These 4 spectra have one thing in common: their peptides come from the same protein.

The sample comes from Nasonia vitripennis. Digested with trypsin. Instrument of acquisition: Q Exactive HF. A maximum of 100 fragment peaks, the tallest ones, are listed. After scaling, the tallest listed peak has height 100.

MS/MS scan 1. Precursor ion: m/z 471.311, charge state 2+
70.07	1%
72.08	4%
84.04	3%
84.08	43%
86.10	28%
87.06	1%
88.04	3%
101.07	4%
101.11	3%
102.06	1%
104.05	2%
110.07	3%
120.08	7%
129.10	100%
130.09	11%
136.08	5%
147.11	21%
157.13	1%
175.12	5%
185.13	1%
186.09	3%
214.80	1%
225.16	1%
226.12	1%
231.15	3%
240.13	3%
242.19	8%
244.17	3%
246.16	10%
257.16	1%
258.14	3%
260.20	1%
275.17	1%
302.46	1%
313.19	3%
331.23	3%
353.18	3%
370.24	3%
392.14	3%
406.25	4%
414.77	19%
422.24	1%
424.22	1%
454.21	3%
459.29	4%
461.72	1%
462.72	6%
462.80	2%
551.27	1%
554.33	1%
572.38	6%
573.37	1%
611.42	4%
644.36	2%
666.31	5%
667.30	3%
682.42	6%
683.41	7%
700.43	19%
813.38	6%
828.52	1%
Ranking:
1. IKQLQALK (0.99)
Identified fragments:
147.11  y1
260.20  y2
331.23  y3
459.29  y4
572.38  y5
700.43  y6
828.52  y7
414.77  y7^2
242.19  b2
370.24  b3
682.42  b6
129.10  y1-H2O
130.09  y1-NH3
683.41  y6-NH3
406.25  y7-NH3^2
225.16  b2-NH3
462.80  parent-NH3^2
313.19  int(LQA)
84.04  immonium Q-NH3
84.08  immonium K-NH3
86.10  immonium L/I
101.07  immonium Q
101.11  immonium K

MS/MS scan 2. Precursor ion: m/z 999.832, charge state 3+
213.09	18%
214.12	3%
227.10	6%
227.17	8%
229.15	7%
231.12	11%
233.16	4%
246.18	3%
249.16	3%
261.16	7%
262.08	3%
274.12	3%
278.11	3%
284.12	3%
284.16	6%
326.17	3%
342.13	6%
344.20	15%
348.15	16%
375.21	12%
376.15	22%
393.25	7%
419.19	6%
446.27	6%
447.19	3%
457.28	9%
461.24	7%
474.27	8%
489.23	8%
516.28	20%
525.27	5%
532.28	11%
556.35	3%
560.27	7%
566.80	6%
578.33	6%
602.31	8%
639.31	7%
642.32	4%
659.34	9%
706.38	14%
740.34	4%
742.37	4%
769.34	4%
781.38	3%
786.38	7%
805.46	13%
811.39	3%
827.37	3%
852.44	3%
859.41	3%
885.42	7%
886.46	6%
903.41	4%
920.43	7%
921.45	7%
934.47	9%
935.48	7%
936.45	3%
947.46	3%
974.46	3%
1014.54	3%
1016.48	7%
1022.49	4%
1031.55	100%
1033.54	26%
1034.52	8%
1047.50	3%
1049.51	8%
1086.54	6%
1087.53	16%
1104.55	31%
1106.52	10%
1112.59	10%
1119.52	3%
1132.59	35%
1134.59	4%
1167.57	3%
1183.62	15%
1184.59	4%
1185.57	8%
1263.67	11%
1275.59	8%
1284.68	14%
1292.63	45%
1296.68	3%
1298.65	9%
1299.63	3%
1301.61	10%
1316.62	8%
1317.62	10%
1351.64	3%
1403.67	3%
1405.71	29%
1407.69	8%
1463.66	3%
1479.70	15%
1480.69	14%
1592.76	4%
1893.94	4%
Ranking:
1. FINVGQTC[+57.0215]IAPDYILC[+57.0215]TPEVQNAFVK (0.99)
Identified fragments:
246.18  y2
393.25  y3
578.33  y5
706.38  y6
805.46  y7
1031.55  y9
516.28  y9^2
1132.59  y10
566.80  y10^2
1292.63  y11
1405.71  y12
1893.94  y16
947.46  y16^2
261.16  b2
375.21  b3
474.27  b4
659.34  b6
920.43  b8
1104.55  b10
1316.62  b12
1479.70  b13
1592.76  b14
229.15  y2-NH3
446.27  y4-H2O
1014.54  y9-NH3
1275.59  y11-NH3
642.32  b6-NH3
742.37  b7-H2O
903.41  b8-NH3
1016.48  b9-NH3
1086.54  b10-H2O
1087.53  b10-NH3
233.16  a2
213.09  int(PD)
214.12  int(NV)
227.10  int(PE)
227.17  int(IL)
262.08  int(TC[+57.0215])
274.12  int(C[+57.0215]I)
284.12  int(APD)
326.17  int(PEV)
376.15  int(PDY)
447.19  int(APDY)
489.23  int(PDYI)
602.31  int(PDYIL)
639.31  int(PEVQNA)
1317.62  b12 13C

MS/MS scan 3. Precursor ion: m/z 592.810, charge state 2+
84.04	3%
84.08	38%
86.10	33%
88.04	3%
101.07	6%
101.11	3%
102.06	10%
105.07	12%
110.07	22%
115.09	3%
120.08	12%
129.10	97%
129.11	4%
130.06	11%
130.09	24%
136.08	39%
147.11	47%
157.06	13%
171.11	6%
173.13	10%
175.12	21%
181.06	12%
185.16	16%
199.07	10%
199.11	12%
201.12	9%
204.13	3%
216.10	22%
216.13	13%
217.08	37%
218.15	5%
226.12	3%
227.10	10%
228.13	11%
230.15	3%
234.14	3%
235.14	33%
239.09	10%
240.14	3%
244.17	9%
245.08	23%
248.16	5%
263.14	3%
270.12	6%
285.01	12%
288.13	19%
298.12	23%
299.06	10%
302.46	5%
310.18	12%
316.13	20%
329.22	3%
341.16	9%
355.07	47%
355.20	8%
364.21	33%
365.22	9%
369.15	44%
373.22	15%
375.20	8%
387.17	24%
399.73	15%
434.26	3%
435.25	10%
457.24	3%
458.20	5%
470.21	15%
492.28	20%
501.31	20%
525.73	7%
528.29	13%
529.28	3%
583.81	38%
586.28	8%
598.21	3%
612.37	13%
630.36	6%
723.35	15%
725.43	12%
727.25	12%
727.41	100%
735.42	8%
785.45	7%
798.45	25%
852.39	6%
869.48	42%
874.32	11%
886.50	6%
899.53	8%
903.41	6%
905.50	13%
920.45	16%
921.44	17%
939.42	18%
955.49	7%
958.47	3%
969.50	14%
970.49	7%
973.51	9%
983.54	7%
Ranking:
1. EWAAPEKPTR (0.99)
Identified fragments:
175.12  y1
373.22  y3
501.31  y4
630.36  y5
727.41  y6
364.21  y6^2
798.45  y7
399.73  y7^2
869.48  y8
435.25  y8^2
528.29  y9^2
316.13  b2
387.17  b3
458.20  b4
298.12  b2-H2O
369.15  b3-H2O
102.06  a1
288.13  a2
583.81  parent-H2O^2
240.14  int(AAP)
355.20  int(PEK)
84.04  immonium E-H2O
84.08  immonium K-NH3
101.11  immonium K
129.11  immonium R

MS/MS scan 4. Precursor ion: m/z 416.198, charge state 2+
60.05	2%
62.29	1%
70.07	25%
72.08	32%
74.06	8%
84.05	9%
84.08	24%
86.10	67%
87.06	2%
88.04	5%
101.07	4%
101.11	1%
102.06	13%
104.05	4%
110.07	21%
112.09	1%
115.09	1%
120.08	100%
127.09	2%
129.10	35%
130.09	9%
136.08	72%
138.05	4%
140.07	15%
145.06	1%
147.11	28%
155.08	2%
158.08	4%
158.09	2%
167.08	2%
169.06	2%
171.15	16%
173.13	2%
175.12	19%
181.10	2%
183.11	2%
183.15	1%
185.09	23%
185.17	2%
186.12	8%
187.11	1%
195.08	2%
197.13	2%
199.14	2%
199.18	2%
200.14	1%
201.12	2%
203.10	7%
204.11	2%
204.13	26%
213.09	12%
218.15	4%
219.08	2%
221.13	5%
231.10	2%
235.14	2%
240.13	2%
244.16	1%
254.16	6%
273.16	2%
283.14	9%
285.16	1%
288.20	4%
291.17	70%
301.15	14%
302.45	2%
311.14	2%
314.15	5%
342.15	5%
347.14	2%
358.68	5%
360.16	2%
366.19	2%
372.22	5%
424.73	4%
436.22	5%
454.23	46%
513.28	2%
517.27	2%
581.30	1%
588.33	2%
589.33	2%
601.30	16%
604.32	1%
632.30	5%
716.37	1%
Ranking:
1. ETFYSGK (0.99)
Identified fragments:
147.11  y1
204.13  y2
291.17  y3
454.23  y4
601.30  y5
301.15  y5^2
231.10  b2
129.10  y1-H2O
130.09  y1-NH3
186.12  y2-H2O
187.11  y2-NH3
273.16  y3-H2O
436.22  y4-H2O
213.09  b2-H2O
360.16  b3-H2O
102.06  a1
203.10  a2
145.06  int(SG)
283.14  int(FY-CO)
311.14  int(FY)
60.05  immonium S
74.06  immonium T
84.05  immonium E-H2O
84.08  immonium K-NH3
101.11  immonium K
120.08  immonium F
136.08  immonium Y

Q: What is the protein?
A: Aldehyde dehydrogenase domain-containing protein (100113596, A0A7M7QFQ1).

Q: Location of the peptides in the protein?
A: ETFYSGK (168-174), IKQLQALK (182-189), EWAAPEKPTR (235-244), FINVGQTCIAPDYILCTPEVQNAFVK (392-417).

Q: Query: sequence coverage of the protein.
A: covered=51; length=656 residues; coverage=8%